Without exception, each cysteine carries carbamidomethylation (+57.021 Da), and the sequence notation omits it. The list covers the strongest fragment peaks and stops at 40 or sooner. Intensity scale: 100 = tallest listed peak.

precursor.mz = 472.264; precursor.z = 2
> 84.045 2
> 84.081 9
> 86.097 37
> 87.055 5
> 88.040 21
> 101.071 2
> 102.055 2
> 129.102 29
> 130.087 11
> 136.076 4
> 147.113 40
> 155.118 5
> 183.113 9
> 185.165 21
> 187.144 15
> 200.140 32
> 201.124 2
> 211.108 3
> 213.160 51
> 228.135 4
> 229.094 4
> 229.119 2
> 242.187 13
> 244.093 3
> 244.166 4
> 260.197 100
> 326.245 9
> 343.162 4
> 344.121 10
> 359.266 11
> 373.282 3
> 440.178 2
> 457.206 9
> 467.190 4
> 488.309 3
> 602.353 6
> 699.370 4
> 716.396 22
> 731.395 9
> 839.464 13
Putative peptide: NLNLNN[Deamidated]LK
Est. probability: 0.90
Not ruled out: NLNLN[Deamidated]NLK (0.10)
The site of the modification is ambiguous.
Modified residues: deamidation on N6 | Chemical formula: C40H70N12O14 | Monoisotopic mass: 942.5134 Da | Bonds covered: 4 of 7 | Neutral mass: 942.513 Da
Ions assigned, taking the likeliest candidate: K-NH3 immonium (84.081), L/I immonium (86.097), a1 (87.055), y1-H2O (129.102), y1-NH3 (130.087), y1 (147.113), a2 (200.140), int. N[Deamidated]L-CO (201.124), b2-NH3 (211.108), b2 (228.135), int. N[Deamidated]L (229.119), y2-H2O (242.187), y2 (260.197), int. LNN[Deamidated] (343.162), int. NLNN[Deamidated] (457.206), y5 (602.353), y6-NH3 (699.370), y6 (716.396)

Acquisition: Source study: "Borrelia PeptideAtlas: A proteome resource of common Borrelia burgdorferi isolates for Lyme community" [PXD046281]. In terms of species, the sample is from Borreliella burgdorferi. Conditions of this sample: run type: fraction series; strain: B31-5A4; extract: total proteome, high pH reversed-phase fractionation; fraction: fraction 11.